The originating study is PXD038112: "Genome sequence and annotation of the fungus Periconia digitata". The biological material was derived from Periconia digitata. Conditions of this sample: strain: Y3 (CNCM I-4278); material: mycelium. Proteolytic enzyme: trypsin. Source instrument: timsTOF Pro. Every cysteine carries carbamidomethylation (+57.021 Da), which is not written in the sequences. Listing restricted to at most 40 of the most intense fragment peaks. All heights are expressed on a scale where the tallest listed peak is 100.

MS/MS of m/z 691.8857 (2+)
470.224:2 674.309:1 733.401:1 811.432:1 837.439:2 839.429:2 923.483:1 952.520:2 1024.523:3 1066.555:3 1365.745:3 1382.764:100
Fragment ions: b_8 at 839.429, b_9 +I at 952.520, b_10 +N at 1066.555
Top candidate: TRPDGVNVINIGK
Confidence: highly likely
Mods: none; Elemental formula: C59H103N19O19; Calculated monoisotopic mass: 1381.7678 Da; Error: -7.9 ppm; Matched intensity: 6%; Taxon: Periconia digitata; Measured neutral mass: 1381.757 Da; Order not shown by the fragments: T1-V8, I11-K13